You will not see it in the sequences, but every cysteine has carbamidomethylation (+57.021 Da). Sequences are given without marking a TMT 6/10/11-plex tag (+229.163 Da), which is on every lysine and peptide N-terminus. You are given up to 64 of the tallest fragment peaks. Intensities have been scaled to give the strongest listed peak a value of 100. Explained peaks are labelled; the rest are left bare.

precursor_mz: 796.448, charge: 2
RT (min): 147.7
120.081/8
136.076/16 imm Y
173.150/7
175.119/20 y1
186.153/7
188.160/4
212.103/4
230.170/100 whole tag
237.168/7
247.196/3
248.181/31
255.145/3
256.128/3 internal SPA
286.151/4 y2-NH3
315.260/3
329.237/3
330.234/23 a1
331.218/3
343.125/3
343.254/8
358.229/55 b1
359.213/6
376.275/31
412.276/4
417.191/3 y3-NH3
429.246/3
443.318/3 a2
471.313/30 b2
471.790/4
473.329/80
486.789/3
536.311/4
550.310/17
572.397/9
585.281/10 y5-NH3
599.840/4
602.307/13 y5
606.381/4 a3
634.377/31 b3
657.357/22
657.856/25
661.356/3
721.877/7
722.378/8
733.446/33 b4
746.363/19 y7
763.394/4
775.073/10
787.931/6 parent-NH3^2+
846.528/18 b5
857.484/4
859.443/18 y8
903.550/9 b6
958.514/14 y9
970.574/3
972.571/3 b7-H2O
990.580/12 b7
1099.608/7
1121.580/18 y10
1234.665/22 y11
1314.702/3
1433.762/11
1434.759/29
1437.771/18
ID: QLYVLGSPAMQR
Assignment confidence: high
Molecular formula: C68[13C]4H119N18[15N]O19S; Monoisotopic mass: 1590.8755 Da; Matched intensity: 54%; Bond coverage: 8 of 11; Protein: Ubiquitin-like modifier-activating enzyme 7 (UBA7, P41226); Position in protein: 18-29; Taxon: Homo sapiens; Residues the ladder does not order: P8-Q11

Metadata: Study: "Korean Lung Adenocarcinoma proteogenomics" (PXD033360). Sample origin: Homo sapiens. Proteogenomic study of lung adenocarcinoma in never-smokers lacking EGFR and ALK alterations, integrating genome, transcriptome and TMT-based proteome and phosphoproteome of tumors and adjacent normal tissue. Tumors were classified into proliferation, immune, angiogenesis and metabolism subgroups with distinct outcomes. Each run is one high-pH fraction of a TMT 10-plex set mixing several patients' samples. Experimental condition: material: lung tissue; clinical group: never-smoker lung adenocarcinoma without EGFR or ALK alteration; extract: tryptic peptides, high-pH reversed-phase fraction, global proteome; fraction: 17. The peptides result from digestion with trypsin. Peptides were fragmented with HCD and the spectra were recorded on Q Exactive.